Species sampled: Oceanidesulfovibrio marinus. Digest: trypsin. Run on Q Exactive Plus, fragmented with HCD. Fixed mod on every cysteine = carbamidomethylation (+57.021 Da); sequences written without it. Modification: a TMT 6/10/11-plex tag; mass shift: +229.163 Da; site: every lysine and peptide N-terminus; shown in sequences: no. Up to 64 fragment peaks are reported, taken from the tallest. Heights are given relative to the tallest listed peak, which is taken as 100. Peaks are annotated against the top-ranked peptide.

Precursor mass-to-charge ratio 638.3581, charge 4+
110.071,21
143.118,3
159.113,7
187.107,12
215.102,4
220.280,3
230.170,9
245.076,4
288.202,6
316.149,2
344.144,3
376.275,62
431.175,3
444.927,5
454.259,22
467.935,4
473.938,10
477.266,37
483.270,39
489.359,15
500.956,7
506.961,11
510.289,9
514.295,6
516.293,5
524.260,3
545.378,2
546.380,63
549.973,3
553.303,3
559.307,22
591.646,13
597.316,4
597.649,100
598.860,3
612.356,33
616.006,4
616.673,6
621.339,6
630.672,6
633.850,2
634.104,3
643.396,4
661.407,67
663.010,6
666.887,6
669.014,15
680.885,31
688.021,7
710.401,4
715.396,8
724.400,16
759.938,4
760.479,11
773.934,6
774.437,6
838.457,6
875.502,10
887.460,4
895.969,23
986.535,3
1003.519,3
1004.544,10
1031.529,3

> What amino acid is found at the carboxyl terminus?
Residue: lysine (K).

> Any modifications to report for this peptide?
No, there is none to report.

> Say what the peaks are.
Imm-H: 110.071
SV-CO internal: 159.113
SV internal: 187.107
DV internal: 215.102
cleaved tag: 230.170
ED internal: 245.076
SVE internal: 316.149
VED internal: 344.144
y1: 376.275
SVED internal: 431.175
b10^3: 454.259
b11^3: 483.270
y2: 489.359
b7^2: 514.295
b12^3: 516.293
y3: 546.380
b13^3: 559.307
b14^3: 597.649
b9^2: 612.356
b15^3: 630.672
prec-H2O^4: 633.850
prec-NH3^4: 634.104
y4-H2O: 643.396
y4: 661.407
b16^3: 669.014
b10^2: 680.885
b17^3: 688.021
b11-H2O^2: 715.396
b11^2: 724.400
y5: 760.479
b12^2: 773.934
b12^2+i: 774.437
b13^2: 838.457
y6: 875.502
b14-NH3^2: 887.460
b14^2: 895.969
y7-H2O: 986.535
y7: 1004.544
b17^2: 1031.529

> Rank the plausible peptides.
NLSNNVRPVHSVEDVDGLK
Confidence: 99%
Alternatives: none in contention